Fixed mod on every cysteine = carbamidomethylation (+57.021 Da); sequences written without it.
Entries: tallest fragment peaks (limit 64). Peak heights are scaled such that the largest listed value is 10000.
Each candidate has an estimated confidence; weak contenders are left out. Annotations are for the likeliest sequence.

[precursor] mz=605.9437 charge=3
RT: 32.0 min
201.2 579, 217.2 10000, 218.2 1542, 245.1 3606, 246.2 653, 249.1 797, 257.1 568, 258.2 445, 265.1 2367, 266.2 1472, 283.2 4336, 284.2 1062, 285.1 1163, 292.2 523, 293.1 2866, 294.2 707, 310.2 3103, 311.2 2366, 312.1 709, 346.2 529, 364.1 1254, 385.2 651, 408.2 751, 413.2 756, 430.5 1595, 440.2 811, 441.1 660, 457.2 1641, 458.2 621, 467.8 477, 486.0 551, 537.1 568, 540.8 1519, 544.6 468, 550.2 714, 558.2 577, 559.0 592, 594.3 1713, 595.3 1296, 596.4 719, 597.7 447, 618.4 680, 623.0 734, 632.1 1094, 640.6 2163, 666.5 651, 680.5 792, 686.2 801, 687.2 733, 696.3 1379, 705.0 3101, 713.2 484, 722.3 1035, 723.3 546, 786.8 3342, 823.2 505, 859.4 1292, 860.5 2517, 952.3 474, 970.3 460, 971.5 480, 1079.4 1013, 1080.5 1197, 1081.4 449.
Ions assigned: a2+ = 217.2 | b2+ = 245.1 | y2-H2O+ = 292.2 | y2-NH3+ = 293.1 | y2+ = 310.2 | b3+ = 408.2 | y3-NH3+ = 440.2 | y3+ = 457.2 | y3+ iso1 = 458.2 | b4+ = 537.1 | y4+ = 594.3 | y10++ = 640.6 | y11-NH3++ or y11-H2O++ = 696.3 | y11++ = 705.0 | y5+ = 722.3 | y5+ iso1 = 723.3 | y12++ = 786.8 | y6+ = 859.4 | y8+ = 1079.4
ID: PFYEAEGYHQHFYK
Reliability: 99%
Alternatives: none
Chemical formula: C88H110N20O23
Calculated monoisotopic mass: 1814.8053 Da
Precursor mass error: +2.2 ppm
Share of listed intensity explained: 48%
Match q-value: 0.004
Protein: Peptide methionine sulfoxide reductase MsrA (msrA, P54154)
Specificity: one end was not made by the enzyme

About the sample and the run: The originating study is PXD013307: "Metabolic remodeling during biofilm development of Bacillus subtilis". The sample originates from Bacillus subtilis subsp. subtilis NCIB 3610 = ATCC 6051 = DSM 10. Recorded for this sample: strain: NCIB 3610; material: pellicle biofilm cells; time: 28 h. Protein cleavage by trypsin. Acquired with HCD fragmentation. The fragment scans are low resolution (about ±0.5 m/z).